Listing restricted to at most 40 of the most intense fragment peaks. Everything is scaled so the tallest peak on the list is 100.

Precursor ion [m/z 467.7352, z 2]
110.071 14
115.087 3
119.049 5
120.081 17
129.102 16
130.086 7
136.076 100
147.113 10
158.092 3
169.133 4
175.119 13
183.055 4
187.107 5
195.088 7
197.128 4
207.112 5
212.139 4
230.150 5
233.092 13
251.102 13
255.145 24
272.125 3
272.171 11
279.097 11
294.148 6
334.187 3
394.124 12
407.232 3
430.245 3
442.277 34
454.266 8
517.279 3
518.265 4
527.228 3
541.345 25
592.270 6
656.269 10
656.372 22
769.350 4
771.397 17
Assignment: YDDVGLPR
Certainty: confident, 99%
PTMs: none
Chemical formula: C41H63N11O14
Monoisotopic mass: 933.4556 Da
Error: +0.3 ppm
Backbone bonds with an ion: 6 of 7
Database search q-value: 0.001
Neutral mass: 933.456 Da
Marked peaks:
mz,ion
136.08,Y immonium
442.28,y4
541.35,y5
255.15,y2-17
656.37,y6
771.40,y7
175.12,y1
251.10,a2
394.12,b3
279.10,b2
272.17,y2
158.09,y1-17
272.13,int. DVG

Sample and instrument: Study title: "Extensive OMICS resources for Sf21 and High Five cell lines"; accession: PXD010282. The study's record names Spodoptera frugiperda and Trichoplusia ni. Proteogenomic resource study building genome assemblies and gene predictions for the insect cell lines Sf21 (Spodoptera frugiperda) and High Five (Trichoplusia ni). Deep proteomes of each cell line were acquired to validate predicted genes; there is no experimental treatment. Conditions of this sample: strain: Sf21; material: cells; extract: tryptic peptides, high pH reversed-phase prefractionated; method: MaxQuant Andromeda peak list, HCD FTMS. Proteins were subjected to digestion with trypsin. The software merged each recognised isotope cluster into one peak at charge 1.